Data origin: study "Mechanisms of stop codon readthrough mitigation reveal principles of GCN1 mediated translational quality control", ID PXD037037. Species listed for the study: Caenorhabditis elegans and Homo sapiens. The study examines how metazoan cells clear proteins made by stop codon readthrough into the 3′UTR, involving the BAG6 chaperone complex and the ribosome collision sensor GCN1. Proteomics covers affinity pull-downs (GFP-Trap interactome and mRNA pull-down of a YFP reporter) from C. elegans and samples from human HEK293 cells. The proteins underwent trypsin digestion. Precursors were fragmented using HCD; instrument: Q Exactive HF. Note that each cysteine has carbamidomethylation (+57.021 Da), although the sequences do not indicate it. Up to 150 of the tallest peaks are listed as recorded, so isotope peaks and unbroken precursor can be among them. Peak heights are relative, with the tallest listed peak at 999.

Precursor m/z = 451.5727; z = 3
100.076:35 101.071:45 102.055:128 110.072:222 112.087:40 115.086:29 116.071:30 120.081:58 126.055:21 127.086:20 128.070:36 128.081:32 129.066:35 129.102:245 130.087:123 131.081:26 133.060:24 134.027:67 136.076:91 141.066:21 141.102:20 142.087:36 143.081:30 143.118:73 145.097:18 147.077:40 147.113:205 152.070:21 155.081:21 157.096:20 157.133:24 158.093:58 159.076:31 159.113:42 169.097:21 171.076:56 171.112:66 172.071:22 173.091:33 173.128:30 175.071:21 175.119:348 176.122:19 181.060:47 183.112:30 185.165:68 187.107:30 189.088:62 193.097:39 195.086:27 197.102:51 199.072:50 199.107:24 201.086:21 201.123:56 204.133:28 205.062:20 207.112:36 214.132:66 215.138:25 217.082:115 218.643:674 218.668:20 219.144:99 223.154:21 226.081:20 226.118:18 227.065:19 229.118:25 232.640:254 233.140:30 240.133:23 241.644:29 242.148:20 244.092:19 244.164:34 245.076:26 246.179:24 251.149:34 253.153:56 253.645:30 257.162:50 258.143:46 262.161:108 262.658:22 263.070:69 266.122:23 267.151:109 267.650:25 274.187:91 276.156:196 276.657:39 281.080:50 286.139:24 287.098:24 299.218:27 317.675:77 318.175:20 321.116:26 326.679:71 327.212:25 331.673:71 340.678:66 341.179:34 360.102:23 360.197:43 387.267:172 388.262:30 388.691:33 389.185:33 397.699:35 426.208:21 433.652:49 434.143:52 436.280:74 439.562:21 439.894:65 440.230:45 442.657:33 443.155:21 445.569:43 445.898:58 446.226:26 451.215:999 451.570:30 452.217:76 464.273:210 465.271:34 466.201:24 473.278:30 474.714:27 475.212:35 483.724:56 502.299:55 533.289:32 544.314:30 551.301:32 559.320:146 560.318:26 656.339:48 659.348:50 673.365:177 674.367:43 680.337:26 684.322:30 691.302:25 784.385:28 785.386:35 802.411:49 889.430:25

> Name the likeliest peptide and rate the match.
GRLHSENGDLVR, 0.99

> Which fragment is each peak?
102.055 -> imm. E | 110.072 -> imm. H | 112.087 -> imm. R-NH3 | 158.093 -> y1-NH3 | 172.071 -> int NG | 175.119 -> y1 | 176.122 -> y1 iso1 | 189.088 -> int SE-CO | 197.102 -> b2-NH3 | 199.072 -> int SE-H2O | 201.123 -> int DL-CO | 214.132 -> b2 | 217.082 -> int SE | 223.154 -> int LH-CO | 226.081 -> int EN-H2O | 229.118 -> int DL | 232.640 -> b4^2 | 233.140 -> b4^2 iso1 | 244.092 -> int EN | 251.149 -> int LH | 257.162 -> y2-NH3 | 267.151 -> b5-H2O^2 | 274.187 -> y2 | 276.156 -> b5^2 | 276.657 -> b5^2 iso1 | 286.139 -> int GDL | 287.098 -> int NGD | 299.218 -> a3 | 327.212 -> b3 | 331.673 -> b6-H2O^2 | 340.678 -> b6^2 | 341.179 -> b6^2 iso1 | 387.267 -> y3 | 388.691 -> b7-H2O^2 | 389.185 -> b7-NH3^2 | 397.699 -> b7^2 | 426.208 -> b8^2 | 436.280 -> a4 | 445.569 -> precursor-H2O^3 | 445.898 -> precursor-NH3^3 | 451.570 -> precursor^3 | 464.273 -> b4 | 474.714 -> b9-H2O^2 | 475.212 -> b9-NH3^2 | 483.724 -> b9^2 | 502.299 -> y4 | 533.289 -> b5-H2O | 551.301 -> b5 | 559.320 -> y5 | 656.339 -> y6-NH3 | 673.365 -> y6 | 674.367 -> y6 iso1 | 785.386 -> y7-NH3 | 802.411 -> y7 | 889.430 -> y8

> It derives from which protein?
Myosin-4 (unc-54, P02566, Caenorhabditis elegans), residues 1287 to 1298.